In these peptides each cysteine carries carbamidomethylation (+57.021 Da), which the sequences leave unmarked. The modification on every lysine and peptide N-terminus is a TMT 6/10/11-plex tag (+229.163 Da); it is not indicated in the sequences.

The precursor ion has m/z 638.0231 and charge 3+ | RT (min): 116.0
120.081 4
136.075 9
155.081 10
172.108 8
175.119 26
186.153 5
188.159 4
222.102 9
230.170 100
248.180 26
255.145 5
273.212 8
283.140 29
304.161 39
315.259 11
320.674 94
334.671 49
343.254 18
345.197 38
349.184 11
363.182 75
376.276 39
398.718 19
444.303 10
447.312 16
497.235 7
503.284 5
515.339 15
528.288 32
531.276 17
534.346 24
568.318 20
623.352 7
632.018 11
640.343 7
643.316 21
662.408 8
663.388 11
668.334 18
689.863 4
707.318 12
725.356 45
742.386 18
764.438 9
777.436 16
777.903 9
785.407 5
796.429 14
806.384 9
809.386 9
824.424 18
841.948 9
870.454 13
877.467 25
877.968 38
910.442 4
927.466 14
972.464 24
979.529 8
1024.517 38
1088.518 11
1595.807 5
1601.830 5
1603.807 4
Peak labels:
- 376.276: y1 +K
- 447.312: y2 +A
- 534.346: y3 +S
- 663.388: y4 +E
- 764.438: y5 +T
- 979.529: y7 +TN
- 568.318: y8^2 +R
- 785.407: y12^2
- 343.254: b1 +L
- 444.303: b2 +T
- 515.339: b3 +A
- 662.408: b4 +F
- 777.436: b5 +D
- 689.863: b10^2
- 315.259: a1
- 632.018: precursor-H2O^3
- 120.081: immonium F
- 230.170: whole tag
Peptide candidates:
- LTAFDRTNTESAK	near certain, 99%
Precursor mass error: +0.4 ppm | Backbone bonds with an ion: 11 of 12 | Source protein: Rabenosyn-5 (RBSN, Q9H1K0) | Location: 131-143 | Protein's organism: Homo sapiens | Neutral mass: 1911.047 Da

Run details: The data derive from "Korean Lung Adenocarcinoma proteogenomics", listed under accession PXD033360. The biological material was derived from Homo sapiens. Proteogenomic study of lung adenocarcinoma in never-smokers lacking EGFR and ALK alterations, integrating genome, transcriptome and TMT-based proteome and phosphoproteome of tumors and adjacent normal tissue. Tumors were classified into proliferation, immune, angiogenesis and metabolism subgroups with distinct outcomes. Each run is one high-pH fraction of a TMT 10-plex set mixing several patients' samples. Experimental condition: material: lung tissue; clinical group: never-smoker lung adenocarcinoma without EGFR or ALK alteration; extract: tryptic peptides, high-pH reversed-phase fraction, global proteome; fraction: 7. The protease used was trypsin. Mass spectrometer Q Exactive, fragmentation HCD.